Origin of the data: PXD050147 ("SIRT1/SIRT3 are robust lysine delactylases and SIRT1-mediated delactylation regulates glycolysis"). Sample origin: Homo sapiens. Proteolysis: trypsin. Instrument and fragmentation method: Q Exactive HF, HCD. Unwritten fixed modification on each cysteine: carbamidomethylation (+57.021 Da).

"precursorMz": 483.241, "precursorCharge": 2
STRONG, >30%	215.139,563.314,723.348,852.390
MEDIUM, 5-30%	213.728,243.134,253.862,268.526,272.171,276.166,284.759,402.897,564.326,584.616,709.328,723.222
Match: IECSK(lac)TR (prob. 90%)
Elemental formula: C38H68N12O15S; Bond coverage: 4 of 6; From protein: ESF1 homolog (ESF1, Q9H501); Observed mass: 964.467 Da; Order not fixed by the main ion series: S4-K5, T6-R7
Peaks accounted for:
* 215.139 = a2
* 243.134 = b2
* 276.166 = y2
* 563.314 = y4
* 723.348 = y5
* 852.390 = y6